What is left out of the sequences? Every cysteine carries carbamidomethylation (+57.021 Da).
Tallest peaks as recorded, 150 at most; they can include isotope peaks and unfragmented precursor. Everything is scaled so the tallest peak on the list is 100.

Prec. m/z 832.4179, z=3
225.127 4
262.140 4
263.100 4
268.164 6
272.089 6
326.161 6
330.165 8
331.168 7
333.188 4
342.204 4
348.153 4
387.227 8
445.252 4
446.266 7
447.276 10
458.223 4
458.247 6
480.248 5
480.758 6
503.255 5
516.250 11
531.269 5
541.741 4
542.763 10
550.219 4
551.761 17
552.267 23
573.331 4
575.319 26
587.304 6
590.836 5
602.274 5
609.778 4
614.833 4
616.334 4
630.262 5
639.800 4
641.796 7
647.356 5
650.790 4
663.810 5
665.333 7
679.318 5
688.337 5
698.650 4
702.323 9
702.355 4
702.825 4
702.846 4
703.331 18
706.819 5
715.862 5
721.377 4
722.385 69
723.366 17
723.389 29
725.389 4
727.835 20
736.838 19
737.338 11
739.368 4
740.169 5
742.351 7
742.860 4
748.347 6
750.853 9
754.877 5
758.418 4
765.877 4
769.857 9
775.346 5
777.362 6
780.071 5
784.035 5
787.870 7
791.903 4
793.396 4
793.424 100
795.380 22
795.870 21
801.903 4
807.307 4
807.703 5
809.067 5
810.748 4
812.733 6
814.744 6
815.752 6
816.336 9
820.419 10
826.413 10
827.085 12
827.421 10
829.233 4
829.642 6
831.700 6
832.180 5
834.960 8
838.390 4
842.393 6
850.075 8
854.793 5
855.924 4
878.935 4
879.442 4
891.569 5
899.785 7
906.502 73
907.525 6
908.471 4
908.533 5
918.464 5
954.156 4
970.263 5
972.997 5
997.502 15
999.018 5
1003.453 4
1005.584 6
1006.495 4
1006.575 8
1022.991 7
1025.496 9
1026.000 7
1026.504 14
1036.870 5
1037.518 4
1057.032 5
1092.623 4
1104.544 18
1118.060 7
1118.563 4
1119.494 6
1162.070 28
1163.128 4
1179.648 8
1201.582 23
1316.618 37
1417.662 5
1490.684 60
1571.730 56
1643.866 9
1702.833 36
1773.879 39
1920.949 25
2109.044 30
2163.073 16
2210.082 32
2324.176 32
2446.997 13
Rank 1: ATLTDGKYHDVDSSVLAFEIASR
Confidence: very strong
Modified residues: none
Molecular formula: C109H171N29O38
Monoisotopic mass: 2494.2340 Da
Intensity explained: 57%
Cleavages seen: 16 of 22
Protein match: Elongation factor G (fusA, B8H414)
Organism: Caulobacter vibrioides
Precursor neutral mass: 2494.232 Da
Order taken from the database: A1-T2, G6-H9, A21-R23
Marked peaks:
- b3-H2O, 268.16
- LTD internal, 330.17
- y3, 333.19
- b4, 387.23
- y8-NH3²⁺, 445.25
- y4, 446.27
- b10-H2O²⁺, 542.76
- b10²⁺, 551.76
- b10²⁺ 13C, 552.27
- y5, 575.32
- b13²⁺, 702.32
- b13²⁺ 13C, 702.83
- y6, 722.39
- y6 13C, 723.39
- b14-H2O²⁺, 736.84
- b14-H2O²⁺ 13C, 737.34
- y14²⁺, 754.88
- y7, 793.42
- b15²⁺, 795.38
- precursor-H2O³⁺, 826.41
- b17-NH3²⁺, 878.94
- b17-NH3²⁺ 13C, 879.44
- y8, 906.50
- y18²⁺, 997.50
- y9, 1005.58
- b19²⁺, 1025.50
- b19²⁺ 13C, 1026.00
- b19²⁺ 13C2, 1026.50
- y10, 1092.62
- y21²⁺, 1162.07
- y11, 1179.65
- b11, 1201.58
- b12, 1316.62
- b14, 1490.68
- b15-H2O, 1571.73
- b16, 1702.83
- b17, 1773.88
- b18, 1920.95
- y19, 2109.04
- b20, 2163.07
- y20, 2210.08

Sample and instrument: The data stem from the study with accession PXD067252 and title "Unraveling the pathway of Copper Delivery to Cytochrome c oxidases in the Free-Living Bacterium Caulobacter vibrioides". The sample derives from Caulobacter vibrioides NA1000. Experimental condition: strain: NA1000; material: whole cells. For digestion, trypsin was used. Spectra were acquired on timsTOF Pro.